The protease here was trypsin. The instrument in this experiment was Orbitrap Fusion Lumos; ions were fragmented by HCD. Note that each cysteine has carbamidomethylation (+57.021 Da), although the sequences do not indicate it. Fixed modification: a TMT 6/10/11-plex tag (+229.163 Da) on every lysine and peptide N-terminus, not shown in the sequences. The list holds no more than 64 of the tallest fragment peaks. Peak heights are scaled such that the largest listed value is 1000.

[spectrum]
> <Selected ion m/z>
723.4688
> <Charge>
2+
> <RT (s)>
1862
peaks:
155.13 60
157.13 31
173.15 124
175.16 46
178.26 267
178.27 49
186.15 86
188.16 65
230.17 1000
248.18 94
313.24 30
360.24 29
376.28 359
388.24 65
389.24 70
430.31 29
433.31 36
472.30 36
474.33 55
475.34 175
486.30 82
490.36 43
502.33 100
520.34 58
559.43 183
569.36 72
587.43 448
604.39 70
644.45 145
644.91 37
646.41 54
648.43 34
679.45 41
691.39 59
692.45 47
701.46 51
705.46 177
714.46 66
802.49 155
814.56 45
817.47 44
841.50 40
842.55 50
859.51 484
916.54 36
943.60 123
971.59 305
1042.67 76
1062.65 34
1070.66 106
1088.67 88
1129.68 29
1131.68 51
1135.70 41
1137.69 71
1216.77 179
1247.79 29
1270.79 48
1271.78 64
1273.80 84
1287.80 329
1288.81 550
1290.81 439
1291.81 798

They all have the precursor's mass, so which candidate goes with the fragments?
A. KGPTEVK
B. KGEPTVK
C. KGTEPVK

A fits best.

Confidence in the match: high, 90%
Peaks accounted for: 230.17: cleaved tag, 859.51: y_6, 587.43: b_1, 376.28: y_1, 971.59: b_5, 559.43: a_1, 475.34: y_2, 802.49: y_5, 644.45: b_2, 943.60: a_5, 1070.66: b_6, 486.30: b_5²⁺, 1042.67: a_6, 604.39: y_3, 714.46: p-H2O²⁺, 842.55: b_4, 814.56: a_4, 841.50: y_6-H2O